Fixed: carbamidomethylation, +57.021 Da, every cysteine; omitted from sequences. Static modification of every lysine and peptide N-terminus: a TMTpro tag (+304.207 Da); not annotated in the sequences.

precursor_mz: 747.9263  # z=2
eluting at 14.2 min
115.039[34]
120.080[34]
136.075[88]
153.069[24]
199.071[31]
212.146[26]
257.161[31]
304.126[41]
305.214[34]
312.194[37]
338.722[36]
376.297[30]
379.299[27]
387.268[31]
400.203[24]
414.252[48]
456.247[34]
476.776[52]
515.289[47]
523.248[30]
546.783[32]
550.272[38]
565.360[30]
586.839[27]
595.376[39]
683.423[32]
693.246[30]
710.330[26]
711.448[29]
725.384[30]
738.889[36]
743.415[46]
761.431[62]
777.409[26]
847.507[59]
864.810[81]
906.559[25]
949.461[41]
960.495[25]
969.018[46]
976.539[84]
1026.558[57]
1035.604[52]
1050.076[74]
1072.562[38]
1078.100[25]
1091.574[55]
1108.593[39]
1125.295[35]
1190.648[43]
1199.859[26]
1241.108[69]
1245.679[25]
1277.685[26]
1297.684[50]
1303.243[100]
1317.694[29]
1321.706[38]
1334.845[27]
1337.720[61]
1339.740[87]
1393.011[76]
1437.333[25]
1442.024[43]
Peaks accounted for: y3 +IVR at 387.268, y7 at 847.507, y8 +E at 976.539, y9 +D at 1091.574, b4 at 761.431, b7 +FAE at 1108.593, y2-NH3 at 257.161, b4-H2O at 743.415, Imm-F at 120.080, intact tag at 305.214
Best match: VDELFAEIVR - confident
PTMs: only the fixed ones
Calculated mass: 1493.8414 Da
Matched intensity: 18%
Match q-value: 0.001
Neutral mass: 1493.838 Da
Peptide ends: one end was not made by the enzyme
Order not fixed by the main ion series: F5-E7, I8-R10

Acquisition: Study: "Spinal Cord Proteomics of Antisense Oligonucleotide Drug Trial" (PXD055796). The sample derives from Homo sapiens. Recorded for this sample: run type: fraction series; material: spinal cord tissue; extract: high-pH reversed-phase peptide fraction; fraction: 86. The digesting enzyme was trypsin. Fragmentation was carried out by HCD, with Orbitrap Astral as the instrument.